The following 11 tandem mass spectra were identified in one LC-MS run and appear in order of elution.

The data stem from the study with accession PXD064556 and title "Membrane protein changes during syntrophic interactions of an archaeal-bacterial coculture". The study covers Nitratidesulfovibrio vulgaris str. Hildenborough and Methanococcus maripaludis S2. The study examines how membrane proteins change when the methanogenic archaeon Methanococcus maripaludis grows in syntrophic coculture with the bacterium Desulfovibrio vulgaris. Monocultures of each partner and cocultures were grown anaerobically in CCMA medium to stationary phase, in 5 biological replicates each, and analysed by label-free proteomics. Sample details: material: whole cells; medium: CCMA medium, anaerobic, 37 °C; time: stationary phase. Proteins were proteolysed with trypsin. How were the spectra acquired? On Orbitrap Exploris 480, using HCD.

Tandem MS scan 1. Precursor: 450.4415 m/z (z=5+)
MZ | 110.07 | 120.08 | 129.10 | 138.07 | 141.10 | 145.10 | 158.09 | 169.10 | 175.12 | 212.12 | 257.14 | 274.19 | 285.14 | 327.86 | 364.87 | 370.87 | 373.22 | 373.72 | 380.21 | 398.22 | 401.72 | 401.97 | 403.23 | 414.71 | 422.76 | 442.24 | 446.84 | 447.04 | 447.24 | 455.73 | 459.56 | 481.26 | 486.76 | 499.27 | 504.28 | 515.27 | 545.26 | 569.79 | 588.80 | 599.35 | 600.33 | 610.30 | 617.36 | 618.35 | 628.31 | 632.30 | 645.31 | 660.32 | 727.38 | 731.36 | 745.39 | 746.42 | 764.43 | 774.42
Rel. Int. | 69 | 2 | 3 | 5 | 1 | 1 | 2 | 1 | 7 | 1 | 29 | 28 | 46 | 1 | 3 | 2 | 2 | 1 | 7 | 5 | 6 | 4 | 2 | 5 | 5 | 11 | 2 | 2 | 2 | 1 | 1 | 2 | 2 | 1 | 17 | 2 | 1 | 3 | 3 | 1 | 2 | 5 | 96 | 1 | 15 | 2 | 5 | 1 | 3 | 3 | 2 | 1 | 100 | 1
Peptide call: MRELDHKLDEHVELATRR
Estimated probability: 90%
Theoretical neutral mass: 2247.1542 Da
Observed mass: 2247.171 Da
Order not shown by the fragments: M1-D5, H6-K7, L8-D9, E13-R17
Peak identities:
mz,ion
110.07,immonium H
175.12,y1
645.31,b5
422.76,y7^2+
569.79,b9^2+
373.22,y6^2+
446.84,p-H2O^5+
447.04,p-NH3^5+
370.87,y9^3+
447.24,p-NH3^5+ isotope
158.09,y1-NH3
455.73,b7^2+
327.86,y8^3+
Probable second peptide in the scan: HFLTEVR (2+), giving y2 274.19, b2 285.14, b3 398.22, y3 403.23, b4 499.27, y4 504.28, y5 617.36, b5 628.31, b6 727.38, y6 764.43

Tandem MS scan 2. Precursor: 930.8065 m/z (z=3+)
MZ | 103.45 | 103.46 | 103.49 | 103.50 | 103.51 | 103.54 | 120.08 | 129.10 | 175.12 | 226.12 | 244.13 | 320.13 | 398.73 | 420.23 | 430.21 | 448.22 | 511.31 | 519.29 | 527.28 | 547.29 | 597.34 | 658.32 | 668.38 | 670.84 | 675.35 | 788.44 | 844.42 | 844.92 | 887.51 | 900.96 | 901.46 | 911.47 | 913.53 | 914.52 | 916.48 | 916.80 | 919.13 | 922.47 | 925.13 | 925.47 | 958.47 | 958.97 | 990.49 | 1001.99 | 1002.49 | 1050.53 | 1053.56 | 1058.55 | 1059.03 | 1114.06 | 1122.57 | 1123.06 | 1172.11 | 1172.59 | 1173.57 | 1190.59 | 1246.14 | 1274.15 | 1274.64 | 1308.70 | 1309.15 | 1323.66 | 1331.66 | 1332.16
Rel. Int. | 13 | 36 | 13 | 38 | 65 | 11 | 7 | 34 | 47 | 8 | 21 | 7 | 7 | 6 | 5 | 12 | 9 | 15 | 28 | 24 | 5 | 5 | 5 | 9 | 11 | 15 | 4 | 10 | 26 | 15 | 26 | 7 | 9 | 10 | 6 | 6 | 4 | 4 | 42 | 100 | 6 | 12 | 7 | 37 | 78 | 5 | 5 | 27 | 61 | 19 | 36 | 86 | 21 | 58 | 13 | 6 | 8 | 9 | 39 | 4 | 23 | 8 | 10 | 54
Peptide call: KDGFVQISDIFAETADQEREHAKR
Estimated probability: 99%
Theoretical neutral mass: 2789.3733 Da
Observed mass: 2789.398 Da
Order not shown by the fragments: G3-F4, F11-E13, T14-D16, Q17-E18, R19-E20, H21-K23
Peak identities:
mz,ion
925.47,p-NH3^3+ isotope
1123.06,y19^2+ isotope
1002.49,y17^2+ isotope
175.12,y1
925.13,p-NH3^3+
1001.99,y17^2+
1122.57,y19^2+
527.28,y8^2+
901.46,y15^2+ isotope
547.29,b5
244.13,b2
1172.11,y20^2+
1114.06,y19-NH3^2+
519.29,a5
900.96,y15^2+
788.44,b7
958.97,y16^2+ isotope
448.22,b4
675.35,b6
1331.66,y23^2+
511.31,y4
1274.15,y22^2+
670.84,y11^2+
226.12,b2-H2O
1323.66,y11-NH3
398.73,y6^2+
320.13,int(DGF)
990.49,b9
120.08,immonium F
958.47,y16^2+
420.23,a4
430.21,b4-H2O
1053.56,y8
658.32,b6-NH3
844.42,y14^2+

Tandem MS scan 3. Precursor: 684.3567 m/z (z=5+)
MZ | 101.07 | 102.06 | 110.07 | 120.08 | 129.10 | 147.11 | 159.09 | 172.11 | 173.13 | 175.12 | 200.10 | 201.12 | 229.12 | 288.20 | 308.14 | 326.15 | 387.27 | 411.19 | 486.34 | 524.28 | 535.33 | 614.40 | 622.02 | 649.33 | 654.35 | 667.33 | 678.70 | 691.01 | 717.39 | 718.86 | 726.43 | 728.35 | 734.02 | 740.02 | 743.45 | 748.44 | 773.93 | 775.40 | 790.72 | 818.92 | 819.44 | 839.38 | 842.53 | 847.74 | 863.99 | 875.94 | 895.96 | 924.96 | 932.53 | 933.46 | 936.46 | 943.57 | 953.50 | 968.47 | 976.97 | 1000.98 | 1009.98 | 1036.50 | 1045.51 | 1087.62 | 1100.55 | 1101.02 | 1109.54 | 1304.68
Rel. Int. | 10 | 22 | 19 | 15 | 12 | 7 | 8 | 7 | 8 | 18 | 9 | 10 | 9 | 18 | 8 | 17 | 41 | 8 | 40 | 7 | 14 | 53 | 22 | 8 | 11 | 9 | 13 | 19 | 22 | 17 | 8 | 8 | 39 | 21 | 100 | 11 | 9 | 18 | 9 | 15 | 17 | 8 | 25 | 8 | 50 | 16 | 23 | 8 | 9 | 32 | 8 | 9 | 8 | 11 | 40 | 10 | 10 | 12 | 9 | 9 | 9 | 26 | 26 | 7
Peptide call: QADLIVMAHHTKEGEVEEAEIGSTVEQVVLR
Estimated probability: 90%
Theoretical neutral mass: 3416.7246 Da
Observed mass: 3416.747 Da
Order not shown by the fragments: Q1-A2, D3-E20, G22-S23, T24-V25
Peak identities:
mz,ion
743.45,y6
614.40,y5
387.27,y3
486.34,y4
1101.02,b20-NH3^2+
1109.54,b20^2+
102.06,immonium E
740.02,b20^3+
110.07,immonium H
288.20,y2
175.12,y1
1036.50,b19-NH3^2+
101.07,a1
1000.98,b18-NH3^2+
201.12,int(TV)
1087.62,y10
200.10,b2
229.12,int(DL)
943.57,y8
173.13,int(TV-CO)
411.19,b4-NH3
726.43,y6-NH3
936.46,b17-NH3^2+
524.28,b5-NH3
172.11,a2
Probable second peptide in the scan: STHPVLIWDALFHPYKK (3+), giving y1 147.11, b3 326.15, y4 535.33, b7 748.44, y10 1304.68

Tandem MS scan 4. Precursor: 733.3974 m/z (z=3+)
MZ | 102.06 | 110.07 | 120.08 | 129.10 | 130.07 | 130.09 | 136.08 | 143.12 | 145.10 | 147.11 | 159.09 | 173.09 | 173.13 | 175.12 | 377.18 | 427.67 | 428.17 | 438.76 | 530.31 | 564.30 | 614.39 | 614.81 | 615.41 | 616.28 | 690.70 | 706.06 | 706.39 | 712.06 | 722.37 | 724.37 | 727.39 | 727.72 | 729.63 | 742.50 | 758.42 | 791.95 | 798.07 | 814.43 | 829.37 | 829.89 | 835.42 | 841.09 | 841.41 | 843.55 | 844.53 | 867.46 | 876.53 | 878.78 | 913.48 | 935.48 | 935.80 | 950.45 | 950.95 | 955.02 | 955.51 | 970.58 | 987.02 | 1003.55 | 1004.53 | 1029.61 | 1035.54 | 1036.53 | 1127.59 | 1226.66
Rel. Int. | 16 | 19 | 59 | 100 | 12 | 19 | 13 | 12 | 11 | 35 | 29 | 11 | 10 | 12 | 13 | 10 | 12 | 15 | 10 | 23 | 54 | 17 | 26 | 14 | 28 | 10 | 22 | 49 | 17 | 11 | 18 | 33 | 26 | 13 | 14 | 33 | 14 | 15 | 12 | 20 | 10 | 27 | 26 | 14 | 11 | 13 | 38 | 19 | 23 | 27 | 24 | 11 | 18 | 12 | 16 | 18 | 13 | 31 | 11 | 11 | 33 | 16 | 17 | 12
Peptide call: KPM(ox)GADDRIIDIVLDRANGL
Estimated probability: 90%
Theoretical neutral mass: 2197.1525 Da
Observed mass: 2197.170 Da
Order not shown by the fragments: G4-D6, D7-D11, I12-V13, L14-D15, R16-L20
Peak identities:
mz,ion
712.06,p-CH4SO^3+
727.72,p-NH3^3+
1035.54,y19^2+
791.95,y14^2+
1003.55,y19-CH4SO^2+
913.48,y17^2+
970.58,y9
727.39,p-H2O^3+
614.81,b11^2+
955.51,y18-CH4SO^2+ isotope
758.42,y7
616.28,b6
987.02,y18^2+
955.02,y18-CH4SO^2+
530.31,y5

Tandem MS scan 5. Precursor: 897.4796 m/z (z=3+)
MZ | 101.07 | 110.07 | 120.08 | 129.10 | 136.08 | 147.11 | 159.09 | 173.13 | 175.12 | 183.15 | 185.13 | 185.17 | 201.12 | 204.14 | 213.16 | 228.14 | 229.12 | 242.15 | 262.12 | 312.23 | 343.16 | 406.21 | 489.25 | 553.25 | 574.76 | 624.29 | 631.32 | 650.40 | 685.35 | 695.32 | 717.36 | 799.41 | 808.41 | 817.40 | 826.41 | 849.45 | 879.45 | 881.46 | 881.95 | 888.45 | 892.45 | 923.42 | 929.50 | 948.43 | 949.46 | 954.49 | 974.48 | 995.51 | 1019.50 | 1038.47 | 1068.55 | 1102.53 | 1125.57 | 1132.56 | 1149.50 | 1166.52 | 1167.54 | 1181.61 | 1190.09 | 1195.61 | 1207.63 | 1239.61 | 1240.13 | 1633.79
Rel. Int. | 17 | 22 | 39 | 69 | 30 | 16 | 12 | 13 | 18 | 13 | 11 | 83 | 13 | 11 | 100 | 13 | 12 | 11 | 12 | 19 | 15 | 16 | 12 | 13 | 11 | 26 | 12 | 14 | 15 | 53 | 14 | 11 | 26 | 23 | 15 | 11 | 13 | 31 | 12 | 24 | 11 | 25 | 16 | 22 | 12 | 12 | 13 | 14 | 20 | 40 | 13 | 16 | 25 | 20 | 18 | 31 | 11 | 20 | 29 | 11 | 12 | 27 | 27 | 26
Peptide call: VLVENFNIKPIGTVQDDIAAM(ox)MAGK
Estimated probability: 85%
Other possibilities: VLVENFNIKPIGTVQDDIAAMM(ox)AGK (confidence 5%)
The site of the modification is ambiguous.
Theoretical neutral mass: 2689.3819 Da
Observed mass: 2689.417 Da
Order not shown by the fragments: V1-L2, F6-I8, P10-V14, M22-A23
Peak identities, assuming the first:
mz,ion
213.16,b2
185.17,a2
129.10,y1-H2O
695.32,y7
1038.47,y10
120.08,immonium F
1166.52,y11
881.46,y17^2+
1190.09,y22^2+
1239.61,y23^2+
1633.79,y16
624.29,y6
808.41,y8
1125.57,y21^2+
923.42,y9
817.40,y16^2+
312.23,b3
1149.50,y11-NH3
101.07,immonium Q
929.50,b8
147.11,y1
406.21,y4
343.16,int(VEN)
685.35,b6-NH3
201.12,int(TV)
228.14,int(NI)
553.25,y5
1068.55,y20^2+
173.13,int(TV-CO)
631.32,y7-CH4SO
229.12,int(VE)
489.25,y5-CH4SO
262.12,int(NF)
1207.63,y23-CH4SO^2+
799.41,b7-NH3
849.45,y17-CH4SO^2+
204.14,y2
185.13,int(IA)
574.76,y11-H2O^2+

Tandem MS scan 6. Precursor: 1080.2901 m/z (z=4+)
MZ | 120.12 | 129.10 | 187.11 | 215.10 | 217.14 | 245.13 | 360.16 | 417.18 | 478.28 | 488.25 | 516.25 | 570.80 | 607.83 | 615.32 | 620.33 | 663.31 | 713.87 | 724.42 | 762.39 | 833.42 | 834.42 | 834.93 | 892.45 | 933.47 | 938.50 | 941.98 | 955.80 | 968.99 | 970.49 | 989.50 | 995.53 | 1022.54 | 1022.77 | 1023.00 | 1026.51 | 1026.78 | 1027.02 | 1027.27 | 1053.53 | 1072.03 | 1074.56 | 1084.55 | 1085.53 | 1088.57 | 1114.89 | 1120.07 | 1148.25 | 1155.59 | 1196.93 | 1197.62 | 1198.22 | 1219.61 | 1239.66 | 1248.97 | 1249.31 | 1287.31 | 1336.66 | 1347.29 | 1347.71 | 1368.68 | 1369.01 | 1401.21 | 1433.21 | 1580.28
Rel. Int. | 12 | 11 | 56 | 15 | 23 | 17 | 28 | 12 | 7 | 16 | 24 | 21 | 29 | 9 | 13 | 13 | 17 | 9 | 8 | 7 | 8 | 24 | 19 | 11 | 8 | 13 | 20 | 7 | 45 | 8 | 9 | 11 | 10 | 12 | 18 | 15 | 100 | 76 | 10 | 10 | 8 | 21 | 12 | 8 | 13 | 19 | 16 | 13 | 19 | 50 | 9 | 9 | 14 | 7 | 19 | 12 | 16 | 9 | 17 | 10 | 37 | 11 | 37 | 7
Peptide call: DVPFDGVFVAIGHVPNSEQAADLGVDLEPDGSIKVDRHM(ox)R
Estimated probability: 90%
Theoretical neutral mass: 4317.1124 Da
Observed mass: 4317.131 Da
Order not shown by the fragments: D1-V2, P3-D5, G6-V9, A10-I11, G12-V14, P15-E18, L27-E28, P29-D30, G31-V35, H38-R40
Peak identities:
mz,ion
1027.02,y18^2+
187.11,a2
1197.62,y10-NH3
970.49,y17^2+
1433.21,y26^2+
1369.01,y38^3+ isotope
607.83,y10^2+
360.16,int(PFD)
516.25,int(PFDGV)
834.93,y14^2+
217.14,int(PF-CO)
1084.55,y19^2+
570.80,y9-NH3^2+
955.80,y26^3+
1249.31,y35^3+ isotope
1196.93,b35^3+
1120.07,y20^2+
892.45,y15^2+
713.87,y12^2+
245.13,int(PF)
1336.66,b13-H2O
215.10,b2
1155.59,y21^2+
1114.89,y31^3+
941.98,y16^2+
663.31,int(PFDGVF)
417.18,int(PFDG)
1287.31,b37^3+
1401.21,y26-CH4SO^2+
933.47,y16-NH3^2+
1368.68,y38^3+
1053.53,y29^3+
615.32,y4
1219.61,y22^2+
1248.97,y35^3+

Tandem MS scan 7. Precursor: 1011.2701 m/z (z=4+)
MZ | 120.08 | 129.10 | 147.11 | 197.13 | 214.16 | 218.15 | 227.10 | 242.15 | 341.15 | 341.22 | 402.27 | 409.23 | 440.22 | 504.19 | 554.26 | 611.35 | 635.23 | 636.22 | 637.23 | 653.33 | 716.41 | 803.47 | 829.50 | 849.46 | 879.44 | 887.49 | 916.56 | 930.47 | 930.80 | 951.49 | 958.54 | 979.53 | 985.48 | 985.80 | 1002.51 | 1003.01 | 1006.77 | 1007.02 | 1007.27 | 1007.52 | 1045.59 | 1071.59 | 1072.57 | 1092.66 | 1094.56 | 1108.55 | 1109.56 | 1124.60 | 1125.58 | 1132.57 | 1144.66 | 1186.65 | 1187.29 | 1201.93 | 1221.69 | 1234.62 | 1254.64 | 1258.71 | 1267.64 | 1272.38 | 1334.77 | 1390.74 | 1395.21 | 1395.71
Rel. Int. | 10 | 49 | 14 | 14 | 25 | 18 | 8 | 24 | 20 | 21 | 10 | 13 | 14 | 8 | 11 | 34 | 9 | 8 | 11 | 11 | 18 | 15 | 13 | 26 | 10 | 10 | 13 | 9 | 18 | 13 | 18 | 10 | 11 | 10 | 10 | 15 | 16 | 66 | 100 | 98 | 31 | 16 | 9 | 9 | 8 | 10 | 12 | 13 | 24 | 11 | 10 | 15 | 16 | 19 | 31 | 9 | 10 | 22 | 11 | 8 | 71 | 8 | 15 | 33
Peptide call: QLVVAHDTNFKPFEFKGEDGKYTGFDIELWQAIAK
Estimated probability: 90%
Theoretical neutral mass: 4041.0313 Da
Observed mass: 4041.051 Da
Order not shown by the fragments: Q1-L2, V4-F10, P12-T23, G24-F25, D26-I27, W30-Q31, A32-I33
Peak identities:
mz,ion
1007.27,p-NH3^4+ isotope
1007.52,p-NH3^4+ 2nd isotope
1007.02,p-NH3^4+
129.10,y1-H2O
1395.71,y24^2+ isotope
214.16,a2
242.15,b2
1125.58,b10
341.22,b3
716.41,y6
958.54,y8
930.80,y24^3+ isotope
218.15,y2
1006.77,p-H2O^4+
1395.21,y24^2+
1186.65,y10
147.11,y1
829.50,y7
1109.56,b29^3+
1267.64,y33^3+
402.27,y4
1108.55,b10-NH3
120.08,immonium F
930.47,y24^3+
1234.62,y32^3+
1390.74,y12
Probable second peptide in the scan: PVAALIREEIEIPENVNVEINGSTVVVK (3+), giving b2 197.13, y8 803.47, y10 1045.59, y11 1144.66, b11 1221.69, y12 1258.71, b12 1334.77

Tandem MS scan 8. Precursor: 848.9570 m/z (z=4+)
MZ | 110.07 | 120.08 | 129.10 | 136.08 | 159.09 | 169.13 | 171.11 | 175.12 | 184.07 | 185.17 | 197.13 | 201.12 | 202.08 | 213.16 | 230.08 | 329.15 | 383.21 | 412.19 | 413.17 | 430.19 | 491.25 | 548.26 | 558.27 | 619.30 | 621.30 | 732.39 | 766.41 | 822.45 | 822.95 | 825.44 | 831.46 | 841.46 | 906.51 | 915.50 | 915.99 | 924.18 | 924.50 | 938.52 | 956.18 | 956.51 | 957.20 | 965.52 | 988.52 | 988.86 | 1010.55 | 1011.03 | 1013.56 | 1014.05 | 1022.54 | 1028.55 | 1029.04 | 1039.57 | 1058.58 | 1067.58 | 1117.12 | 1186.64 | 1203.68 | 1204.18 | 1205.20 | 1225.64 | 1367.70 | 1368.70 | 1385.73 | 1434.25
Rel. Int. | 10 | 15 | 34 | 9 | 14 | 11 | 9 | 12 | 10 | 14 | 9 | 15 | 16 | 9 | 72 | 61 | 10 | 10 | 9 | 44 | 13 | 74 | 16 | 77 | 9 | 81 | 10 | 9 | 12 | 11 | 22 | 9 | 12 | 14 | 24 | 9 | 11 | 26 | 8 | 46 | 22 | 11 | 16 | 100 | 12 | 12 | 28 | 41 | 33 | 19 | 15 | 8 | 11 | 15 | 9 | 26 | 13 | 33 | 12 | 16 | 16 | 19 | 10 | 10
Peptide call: NDVTPPPHEPGLLPVWLSEKGANLVIAGGMGAR
Estimated probability: 99%
Theoretical neutral mass: 3391.7711 Da
Observed mass: 3391.799 Da
Order not shown by the fragments: N1-D2, P5-E9, P10-L13, P14-W16, L17-K20, G21-A22, N23-L24, G29-A32
Peak identities:
mz,ion
732.39,y8
619.30,y7
548.26,y6
230.08,b2
329.15,b3
956.51,y19-NH3^2+
430.19,b4
1014.05,y20^2+ isotope
1204.18,y24^2+ isotope
1013.56,y20^2+
1186.64,y13
831.46,y9
1368.70,b13 isotope
558.27,int(PPPHE)
1367.70,b13
202.08,a2
201.12,int(VT)
159.09,immonium W
185.17,int(LV-CO)
1203.68,y24^2+
491.25,y5
822.95,y17^2+ isotope
175.12,y1
1058.58,y11
169.13,int(PV-CO)
412.19,b4-H2O
110.07,immonium H
383.21,int(PVW)
197.13,int(PV)
822.45,y17^2+
213.16,int(LV)
171.11,int(GL)
413.17,b4-NH3

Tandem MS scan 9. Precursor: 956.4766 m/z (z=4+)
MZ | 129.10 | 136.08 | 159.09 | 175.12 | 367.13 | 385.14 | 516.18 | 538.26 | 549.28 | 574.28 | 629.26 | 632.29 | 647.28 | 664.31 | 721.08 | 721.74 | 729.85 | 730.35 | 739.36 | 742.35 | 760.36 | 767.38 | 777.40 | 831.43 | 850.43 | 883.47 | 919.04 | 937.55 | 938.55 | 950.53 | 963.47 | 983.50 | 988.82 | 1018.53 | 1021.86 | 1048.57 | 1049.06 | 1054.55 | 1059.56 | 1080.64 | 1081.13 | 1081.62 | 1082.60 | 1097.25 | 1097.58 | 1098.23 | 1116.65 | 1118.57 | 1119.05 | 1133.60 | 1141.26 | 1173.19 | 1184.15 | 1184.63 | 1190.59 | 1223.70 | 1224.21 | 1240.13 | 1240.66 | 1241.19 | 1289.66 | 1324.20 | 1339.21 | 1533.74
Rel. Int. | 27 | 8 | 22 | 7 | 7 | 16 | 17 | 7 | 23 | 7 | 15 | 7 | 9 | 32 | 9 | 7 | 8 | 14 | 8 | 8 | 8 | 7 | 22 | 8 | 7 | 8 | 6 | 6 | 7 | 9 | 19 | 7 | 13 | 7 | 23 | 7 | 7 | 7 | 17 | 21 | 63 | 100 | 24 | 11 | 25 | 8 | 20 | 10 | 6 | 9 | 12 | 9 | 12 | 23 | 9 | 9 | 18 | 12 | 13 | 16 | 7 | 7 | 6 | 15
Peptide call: EGSEMLIVSDDPSKVEAAFGVKPEGTSVWLDGVMSR
Estimated probability: 90%
Theoretical neutral mass: 3821.8492 Da
Observed mass: 3821.877 Da
Order not shown by the fragments: E1-M5, S9-D11, P12-V15, E16-A17, A18-V21, P23-V28, G32-S35
Peak identities:
mz,ion
664.31,y6
1097.58,y31^3+ isotope
549.28,y5
1021.86,y29^3+
159.09,immonium W
777.40,y7
963.47,y8
1059.56,y30^3+
516.18,b5-H2O
385.14,b4-H2O
629.26,b6-H2O
1533.74,y14
988.82,y28^3+
1097.25,y31^3+
1118.57,y21^2+
647.28,b6
760.36,b7
742.35,b7-H2O
831.43,y15^2+
1289.66,y12-H2O
1018.53,y19^2+
175.12,y1
767.38,y14^2+
1324.20,y25^2+

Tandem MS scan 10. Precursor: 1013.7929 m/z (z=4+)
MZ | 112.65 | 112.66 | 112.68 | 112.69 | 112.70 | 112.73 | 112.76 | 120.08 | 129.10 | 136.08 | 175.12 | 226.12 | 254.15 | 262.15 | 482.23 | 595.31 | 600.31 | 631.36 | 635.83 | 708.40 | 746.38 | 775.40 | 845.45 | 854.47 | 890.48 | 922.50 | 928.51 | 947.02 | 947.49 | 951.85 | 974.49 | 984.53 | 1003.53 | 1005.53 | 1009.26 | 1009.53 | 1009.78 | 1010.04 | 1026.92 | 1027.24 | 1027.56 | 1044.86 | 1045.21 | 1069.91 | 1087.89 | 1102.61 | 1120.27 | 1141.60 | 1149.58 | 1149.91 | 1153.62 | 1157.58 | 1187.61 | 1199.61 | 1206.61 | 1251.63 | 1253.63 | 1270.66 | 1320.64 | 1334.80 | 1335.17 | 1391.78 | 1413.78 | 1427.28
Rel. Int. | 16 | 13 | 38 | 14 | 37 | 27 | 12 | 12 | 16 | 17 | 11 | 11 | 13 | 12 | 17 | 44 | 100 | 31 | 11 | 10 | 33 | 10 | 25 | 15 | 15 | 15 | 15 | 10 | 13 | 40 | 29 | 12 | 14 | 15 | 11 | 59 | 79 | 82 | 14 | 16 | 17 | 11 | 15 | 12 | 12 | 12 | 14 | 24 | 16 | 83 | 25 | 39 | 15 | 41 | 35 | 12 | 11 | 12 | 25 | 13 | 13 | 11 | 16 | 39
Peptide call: (pyro)-QIEQLVALQRVDDEIHAIRSELKNAPQEVDSLQQR
Estimated probability: 90%
Theoretical neutral mass: 4051.1087 Da
Observed mass: 4051.142 Da
Order not shown by the fragments: Q1-Q4, A7-D13, E14-N24, P26-Q27, S31-Q34
Peak identities:
mz,ion
600.31,y10^2+
1010.04,p-NH3^4+ 2nd isotope
1009.78,p-NH3^4+ isotope
1009.53,p-NH3^4+
595.31,b5
1199.61,y10
951.85,b25^3+
1427.28,b25^2+
746.38,y6
631.36,y5
974.49,y8
845.45,y7
482.23,b4
854.47,y22^3+
1120.27,y29^3+
1270.66,y11
1069.91,b28^3+
635.83,y11^2+
1391.78,b24^2+
1253.63,y11-NH3
175.12,y1

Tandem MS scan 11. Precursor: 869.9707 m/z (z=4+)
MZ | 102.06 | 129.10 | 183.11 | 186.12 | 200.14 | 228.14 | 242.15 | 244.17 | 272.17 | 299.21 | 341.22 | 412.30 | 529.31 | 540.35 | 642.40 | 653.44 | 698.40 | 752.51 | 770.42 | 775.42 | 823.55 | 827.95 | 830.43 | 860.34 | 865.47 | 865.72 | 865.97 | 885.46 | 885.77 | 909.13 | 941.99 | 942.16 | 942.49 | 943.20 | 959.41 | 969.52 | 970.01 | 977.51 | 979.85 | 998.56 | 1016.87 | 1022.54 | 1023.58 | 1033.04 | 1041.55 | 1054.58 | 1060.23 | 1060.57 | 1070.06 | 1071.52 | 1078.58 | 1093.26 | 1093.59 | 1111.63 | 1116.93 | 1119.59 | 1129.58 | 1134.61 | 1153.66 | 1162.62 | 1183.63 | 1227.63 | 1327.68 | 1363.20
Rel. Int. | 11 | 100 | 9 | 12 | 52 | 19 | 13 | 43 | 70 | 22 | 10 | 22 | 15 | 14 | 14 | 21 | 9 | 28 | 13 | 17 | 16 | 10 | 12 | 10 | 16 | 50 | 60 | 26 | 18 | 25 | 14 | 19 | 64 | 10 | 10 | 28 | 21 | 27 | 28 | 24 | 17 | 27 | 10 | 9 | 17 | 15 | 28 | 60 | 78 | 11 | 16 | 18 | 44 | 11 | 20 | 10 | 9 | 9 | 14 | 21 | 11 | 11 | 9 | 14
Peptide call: KAVLQLVASNEGKGQALDDVAEEIENILREPK
Estimated probability: 90%
Theoretical neutral mass: 3475.8522 Da
Observed mass: 3475.854 Da
Order not shown by the fragments: S9-E11, G12-K13, V20-A21, E25-I27, R29-E30, P31-K32
Peak identities:
mz,ion
129.10,y1-H2O
1070.06,y19^2+
1060.57,y29^3+ isotope
865.97,p-NH3^4+ isotope
200.14,b2
865.72,p-NH3^4+
1093.59,y30^3+ isotope
244.17,y2
752.51,b7
1060.23,y29^3+
979.85,y27^3+
969.52,b19^2+
1022.54,y28^3+
977.51,y17^2+
885.46,y15^2+
909.13,y25^3+
998.56,y8
412.30,b4
299.21,b3
653.44,b6
1162.62,y21^2+
1116.93,y31^3+
228.14,int(NI)
942.16,y26^3+
1093.26,y30^3+
1041.55,y18^2+
775.42,y21^3+
823.55,b8
865.47,p-H2O^4+
1078.58,b30^3+
1054.58,b21^2+
529.31,y4
1363.20,y25^2+
540.35,b5
642.40,y5
1153.66,b11
941.99,y16^2+
242.15,int(LQ)
770.42,y13^2+
186.12,int(GK)
1183.63,b23^2+
102.06,immonium E
827.95,y14^2+
341.22,int(VLQ)
1327.68,y24^2+
183.11,b2-NH3
698.40,b14^2+
1033.04,y18-NH3^2+